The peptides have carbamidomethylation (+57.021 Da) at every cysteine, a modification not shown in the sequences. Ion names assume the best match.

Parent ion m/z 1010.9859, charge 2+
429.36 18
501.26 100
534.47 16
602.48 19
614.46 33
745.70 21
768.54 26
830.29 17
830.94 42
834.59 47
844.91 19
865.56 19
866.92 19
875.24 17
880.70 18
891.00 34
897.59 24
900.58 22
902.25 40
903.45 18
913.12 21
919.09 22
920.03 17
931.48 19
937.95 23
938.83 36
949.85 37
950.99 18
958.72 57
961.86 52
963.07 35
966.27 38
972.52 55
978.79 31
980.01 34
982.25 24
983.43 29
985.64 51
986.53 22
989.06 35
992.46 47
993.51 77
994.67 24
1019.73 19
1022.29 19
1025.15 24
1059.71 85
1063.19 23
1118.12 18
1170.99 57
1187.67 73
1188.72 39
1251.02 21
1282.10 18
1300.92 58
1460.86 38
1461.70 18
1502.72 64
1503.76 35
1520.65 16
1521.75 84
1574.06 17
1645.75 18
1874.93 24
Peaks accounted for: y5 501.26 | y6 614.46 | y15^2 or y8 830.94 | b7 834.59 | y9 958.72 | y10 1059.71 | y11 1187.67 | y11 iso1 1188.72 | y12 1300.92 | y13 1460.86 | y13 iso1 1461.70 | b13-H2O 1502.72 | b13-H2O iso1 1503.76 | b13 1520.65 | y14 1574.06 | b17 1874.93
Proposed peptide: AECSLCIQTQDTLPASVK
How sure: very high
Chemical formula: C83H141N23O31S2
Error: -1.6 ppm
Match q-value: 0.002
Precursor neutral mass: 2019.957 Da

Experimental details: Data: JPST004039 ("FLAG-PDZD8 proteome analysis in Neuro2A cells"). In terms of species, the sample is from Mus musculus. The study identifies proteins that associate with PDZD8 in mouse Neuro2A cells. FLAG-PDZD8 complexes were immunopurified from cells stably expressing FLAG-PDZD8 or a control vector, separated by SDS-PAGE and analysed by shotgun proteomics, with proteins found in the control subtracted. Experimental condition: strain: Neuro2A; material: cells; extract: anti-FLAG immunoprecipitate. The protease here was trypsin. Tandem mass spectra were obtained on LTQ Orbitrap. Fragment tolerance: 0.5 m/z.